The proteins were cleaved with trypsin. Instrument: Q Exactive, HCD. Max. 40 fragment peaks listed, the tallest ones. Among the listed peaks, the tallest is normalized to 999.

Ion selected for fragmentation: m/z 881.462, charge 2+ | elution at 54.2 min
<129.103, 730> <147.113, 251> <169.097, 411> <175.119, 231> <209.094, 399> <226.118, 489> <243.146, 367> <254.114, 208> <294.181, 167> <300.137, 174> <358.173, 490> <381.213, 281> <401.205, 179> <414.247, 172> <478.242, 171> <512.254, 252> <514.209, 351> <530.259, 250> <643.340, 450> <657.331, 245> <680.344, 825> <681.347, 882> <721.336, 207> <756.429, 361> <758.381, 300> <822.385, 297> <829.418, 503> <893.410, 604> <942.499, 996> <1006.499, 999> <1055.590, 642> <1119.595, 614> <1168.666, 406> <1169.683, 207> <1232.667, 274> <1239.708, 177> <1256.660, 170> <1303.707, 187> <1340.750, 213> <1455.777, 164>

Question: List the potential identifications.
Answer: NKDTALILATGGEGM[+15.9949]VR
Match confidence: confident, 99%
Other contenders: none close

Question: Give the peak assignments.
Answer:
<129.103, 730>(none) <147.113, 251>(none) <169.097, 411>(none) <175.119, 231>(y1) <209.094, 399>(none) <226.118, 489>(b2-NH3) <243.146, 367>(b2) <254.114, 208>(none) <294.181, 167>(none) <300.137, 174>(none) <358.173, 490>(b3) <381.213, 281>(none) <401.205, 179>(internal DTAL) <414.247, 172>(y4-CH4SO) <478.242, 171>(y4) <512.254, 252>(b5-H2O) <514.209, 351>(none) <530.259, 250>(b5) <643.340, 450>(b6) <657.331, 245>(y7-CH4SO) <680.344, 825>(none) <681.347, 882>(none) <721.336, 207>(y7) <756.429, 361>(b7) <758.381, 300>(y8-CH4SO) <822.385, 297>(y8) <829.418, 503>(y9-CH4SO) <893.410, 604>(y9) <942.499, 996>(y10-CH4SO) <1006.499, 999>(y10) <1055.590, 642>(y11-CH4SO) <1119.595, 614>(y11) <1168.666, 406>(y12-CH4SO) <1169.683, 207>(none) <1232.667, 274>(y12) <1239.708, 177>(y13-CH4SO) <1256.660, 170>(none) <1303.707, 187>(y13) <1340.750, 213>(y14-CH4SO) <1455.777, 164>(y15-CH4SO)

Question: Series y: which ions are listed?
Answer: y1, y4, y7, y8, y9, y10, y11, y12 and y13.

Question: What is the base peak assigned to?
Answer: The m/z 1006.499 peak is y10, meaning the last 10 residues (LATGGEGMVR), charge 1+.

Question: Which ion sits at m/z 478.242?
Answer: The peak at m/z 478.242 comes from y4, that is, the last 4 residues (GMVR), charge 1+.